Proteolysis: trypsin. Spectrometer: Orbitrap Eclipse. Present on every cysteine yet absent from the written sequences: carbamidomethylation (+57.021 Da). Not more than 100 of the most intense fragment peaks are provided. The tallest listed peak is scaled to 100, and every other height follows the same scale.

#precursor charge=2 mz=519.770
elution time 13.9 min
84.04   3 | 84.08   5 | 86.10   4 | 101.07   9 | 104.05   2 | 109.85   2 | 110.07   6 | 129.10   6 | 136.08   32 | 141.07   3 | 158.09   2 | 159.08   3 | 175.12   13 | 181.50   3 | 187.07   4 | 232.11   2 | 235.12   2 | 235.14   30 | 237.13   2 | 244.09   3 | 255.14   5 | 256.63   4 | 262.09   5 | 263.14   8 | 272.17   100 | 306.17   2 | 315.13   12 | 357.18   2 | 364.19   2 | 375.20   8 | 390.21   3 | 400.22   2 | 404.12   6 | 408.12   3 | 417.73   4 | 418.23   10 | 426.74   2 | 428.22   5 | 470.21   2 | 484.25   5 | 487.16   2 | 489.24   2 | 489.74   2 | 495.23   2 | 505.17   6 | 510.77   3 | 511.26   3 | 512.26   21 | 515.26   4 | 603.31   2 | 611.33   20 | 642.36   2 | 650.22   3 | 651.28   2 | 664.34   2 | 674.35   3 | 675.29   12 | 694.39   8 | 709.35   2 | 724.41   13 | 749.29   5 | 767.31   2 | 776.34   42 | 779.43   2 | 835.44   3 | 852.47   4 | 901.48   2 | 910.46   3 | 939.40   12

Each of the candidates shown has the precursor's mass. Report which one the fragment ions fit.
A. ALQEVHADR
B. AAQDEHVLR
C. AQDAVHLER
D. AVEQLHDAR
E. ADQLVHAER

(E)

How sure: 0.99
Ion assignments: 512.26 [y4] | 611.33 [y5] | 175.12 [y1] | 724.41 [y6] | 315.13 [b3] | 418.23 [y7-NH3++] | 101.07 [immonium Q] | 375.20 [y3] | 110.07 [immonium H] | 484.25 [y8++] | 428.22 [b4] | 417.73 [y7-H2O++] | 852.47 [y7] | 256.63 [y4++] | 187.07 [b2] | 86.10 [immonium L/I] | 159.08 [a2] | 84.04 [immonium E-H2O] | 835.44 [y7-NH3] | 511.26 [parent-NH3++] | 510.77 [parent-H2O++] | 400.22 [a4] | 158.09 [y1-NH3] | 426.74 [y7++] | 357.18 [int(DQL)] | 664.34 [b6] | 495.23 [y4-NH3] | 306.17 [y5++]
Probably mixed in: VYTCQDPR (2+), giving 263.14 [b2] | 272.17 [y2] | 364.19 [b3] | 515.26 [y4] | 675.29 [y5] | 767.31 [b6] | 776.34 [y6] | 939.40 [y7]